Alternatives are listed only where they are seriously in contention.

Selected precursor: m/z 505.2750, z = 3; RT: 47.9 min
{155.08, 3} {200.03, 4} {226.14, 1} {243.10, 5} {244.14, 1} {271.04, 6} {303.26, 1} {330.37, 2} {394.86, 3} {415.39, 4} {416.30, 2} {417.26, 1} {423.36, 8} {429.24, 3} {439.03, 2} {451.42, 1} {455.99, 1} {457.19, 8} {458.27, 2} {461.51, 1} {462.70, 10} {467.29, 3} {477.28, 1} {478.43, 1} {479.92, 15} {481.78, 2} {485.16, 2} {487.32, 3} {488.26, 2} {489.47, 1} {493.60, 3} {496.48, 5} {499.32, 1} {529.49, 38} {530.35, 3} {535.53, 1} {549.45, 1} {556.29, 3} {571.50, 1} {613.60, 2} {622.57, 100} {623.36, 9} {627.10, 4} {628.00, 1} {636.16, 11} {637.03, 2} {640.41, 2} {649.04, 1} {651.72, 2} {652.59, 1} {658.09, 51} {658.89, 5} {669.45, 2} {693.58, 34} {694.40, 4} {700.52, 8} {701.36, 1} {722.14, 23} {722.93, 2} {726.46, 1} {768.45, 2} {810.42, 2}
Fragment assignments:
394.86  y6(2+)
423.36  y7(2+)
479.92  y8(2+)
529.49  y9(2+)
622.57  y10(2+)
658.09  y11(2+)
693.58  y12(2+)
462.70  y12(3+)
722.14  y13(2+)
200.03  b3
271.04  b4
457.19  b5
556.29  b6
669.45  b7
243.10  a4
458.27  b5+i
First choice: AGAAWVIGELKENR
Confidence: 99%
Elemental formula: C67H108N20O20
Precursor mass error: -1.1 ppm
Explained intensity: 73%
Cleavages seen: 8 of 13
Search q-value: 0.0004
Observed mass: 1512.803 Da

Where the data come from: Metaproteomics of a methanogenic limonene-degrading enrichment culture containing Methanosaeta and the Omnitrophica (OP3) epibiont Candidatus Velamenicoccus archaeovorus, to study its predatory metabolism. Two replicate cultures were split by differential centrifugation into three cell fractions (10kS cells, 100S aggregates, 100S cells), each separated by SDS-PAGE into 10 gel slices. The sample: run type: fraction series; organism: Methanosaeta and Candidatus Velamenicoccus archaeovorus (enrichment culture); material: cells; medium: methanogenic medium with limonene as carbon source; fraction: gel slice 10. The peptides come from proteins digested with trypsin. How were the spectra acquired? On LTQ Orbitrap Velos, using CID. Fragment masses are of low resolution, good to about 0.5 m/z.